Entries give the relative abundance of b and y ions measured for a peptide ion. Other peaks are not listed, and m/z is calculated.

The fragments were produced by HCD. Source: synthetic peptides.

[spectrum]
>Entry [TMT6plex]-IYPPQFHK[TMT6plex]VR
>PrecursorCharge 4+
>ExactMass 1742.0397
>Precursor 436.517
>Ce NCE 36
m/z|I|Annotation
175.119|10|y1+
256.840|2|y4+++
274.187|2|y2+
316.226|3|y3++
343.254|61|b1+
380.900|2|y7+++
384.756|13|y4++
413.250|2|y8+++
458.290|30|y5++
506.318|100|b2+
522.319|20|y6++
570.846|62|y7++
603.370|1|b3+
619.372|5|y8++
631.445|2|y3+
768.504|3|y4+
828.482|1|b5+
915.573|3|y5+
1043.631|1|y6+

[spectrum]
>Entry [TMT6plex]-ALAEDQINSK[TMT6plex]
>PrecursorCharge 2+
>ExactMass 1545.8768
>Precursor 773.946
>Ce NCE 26
m/z|I|Annotation
301.207|39|b1+
376.276|22|y1+
414.291|48|b2+
463.308|22|y2+
485.328|30|b3+
577.351|39|y3+
614.371|30|b4+
690.435|17|y4+
729.398|100|b5+
818.493|83|y5+
857.457|22|b6+
933.520|30|y6+
970.541|26|b7+
1062.563|26|y7+
1084.584|17|b8+
1133.600|39|y8+
1171.616|9|b9+
1246.684|30|y9+

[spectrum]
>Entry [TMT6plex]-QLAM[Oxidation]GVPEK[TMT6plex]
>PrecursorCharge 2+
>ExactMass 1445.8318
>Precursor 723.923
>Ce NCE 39
m/z|I|Annotation
358.229|52|b1+
376.276|29|y1+
471.313|30|b2+
505.318|3|y2+
542.350|27|b3+
602.371|100|y3+
689.385|3|b4+
701.440|5|y4+
746.407|7|b5+
758.461|13|y5+
845.475|6|b6+
905.496|1|y6+